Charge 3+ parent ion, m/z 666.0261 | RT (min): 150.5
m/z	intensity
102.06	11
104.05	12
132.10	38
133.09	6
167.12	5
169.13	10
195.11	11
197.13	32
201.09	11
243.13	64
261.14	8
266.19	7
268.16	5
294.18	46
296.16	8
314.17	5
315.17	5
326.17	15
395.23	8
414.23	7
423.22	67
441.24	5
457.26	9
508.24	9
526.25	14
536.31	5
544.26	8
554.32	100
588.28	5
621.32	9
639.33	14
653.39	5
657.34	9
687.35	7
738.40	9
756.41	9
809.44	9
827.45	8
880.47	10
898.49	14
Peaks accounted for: [(132.10, "y_1"), (261.14, "y_2"), (457.26, "y_4"), (554.32, "y_5"), (653.39, "y_6"), (201.09, "b_2"), (314.17, "b_3"), (544.26, "b_5"), (657.34, "b_6"), (756.41, "b_7"), (827.45, "b_8"), (898.49, "b_9"), (243.13, "y_2-18"), (536.31, "y_5-18"), (296.16, "b_3-18"), (526.25, "b_5-18"), (639.33, "b_6-18"), (738.40, "b_7-18"), (809.44, "b_8-18"), (880.47, "b_9-18"), (102.06, "a_1"), (167.12, "internal-PP-28"), (169.13, "internal-VP-28"), (195.11, "internal-PP"), (197.13, "internal-VP"), (294.18, "internal-VPP"), (315.17, "internal-SNL"), (326.17, "internal-PVE"), (423.22, "internal-PPVE"), (104.05, "imm M")]
Leading candidate: EAIETIVAAMSNLVPPVEL, 99%
Modifications: none; Molecular formula: C89H150N20O29S; Share of listed intensity explained: 89%; Cleavages seen: 12 of 18; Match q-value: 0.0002; Cleavage: one end was not made by the enzyme; Order taken from the database: E1-A2, E4-T5, M10-L13, P16-V17

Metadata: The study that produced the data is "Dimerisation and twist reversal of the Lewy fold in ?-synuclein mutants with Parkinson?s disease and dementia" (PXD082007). The sample material stems from Homo sapiens. Protein cleavage by trypsin. Precursor fragmentation: HCD.